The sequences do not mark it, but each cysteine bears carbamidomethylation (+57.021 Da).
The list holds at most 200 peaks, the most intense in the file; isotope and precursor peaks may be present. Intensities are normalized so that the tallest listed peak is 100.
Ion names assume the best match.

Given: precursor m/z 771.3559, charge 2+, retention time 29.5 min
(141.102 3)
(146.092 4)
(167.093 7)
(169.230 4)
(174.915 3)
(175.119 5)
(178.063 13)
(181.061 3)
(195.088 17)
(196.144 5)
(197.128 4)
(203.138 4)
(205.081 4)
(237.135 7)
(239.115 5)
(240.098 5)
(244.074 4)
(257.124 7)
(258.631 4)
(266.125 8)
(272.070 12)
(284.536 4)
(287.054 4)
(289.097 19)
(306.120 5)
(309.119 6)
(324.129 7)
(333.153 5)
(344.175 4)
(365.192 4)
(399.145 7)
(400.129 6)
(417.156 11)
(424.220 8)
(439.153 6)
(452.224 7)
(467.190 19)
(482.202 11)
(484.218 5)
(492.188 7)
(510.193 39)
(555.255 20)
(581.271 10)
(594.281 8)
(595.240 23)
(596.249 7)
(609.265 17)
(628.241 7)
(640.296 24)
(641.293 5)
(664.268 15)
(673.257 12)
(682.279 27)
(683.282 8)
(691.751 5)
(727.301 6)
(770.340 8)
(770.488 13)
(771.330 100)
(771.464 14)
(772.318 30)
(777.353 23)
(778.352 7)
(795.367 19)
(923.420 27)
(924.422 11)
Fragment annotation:
  203.138 y2
  467.190 b4
  595.240 b5
  682.279 b6
  795.367 b7
  923.420 b8
  664.268 b6-18
  777.353 b7-18
  365.192 internal-VHQ
  417.156 internal-QCQ
  452.224 internal-VHQS
  683.282 b6 iso1
  778.352 b7-18 iso1
  924.422 b8 iso1
Possible sequences:
  DDVHQSIQCQQLA (prob. 99%)
Mass error: +2.1 ppm; Share of listed intensity explained: 27%; Backbone bonds with an ion: 6 of 12; From protein: 5-methyltetrahydropteroyltriglutamate--homocysteine S-methyltransferase (MMYC01_210175, A0A175VRB1); Position in protein: 576-588; Species: Madurella mycetomatis; Peptide ends: one end was not made by the enzyme; Stretches of unproven order: D1-H4, C9-Q11, L12-A13

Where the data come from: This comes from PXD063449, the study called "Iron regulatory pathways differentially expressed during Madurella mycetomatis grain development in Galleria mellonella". Taxonomy: Madurella mycetomatis. The sample: strain: MM55; material: mycelia; treatment: iron limitation; time: 7 days; medium: iron-deplete yeast nitrogen base with glucose and glutamine, pH 6.5; extract: SDS lysate, FASP tryptic digest. enzyme=trypsin. Instrument: Q Exactive; fragmentation: HCD.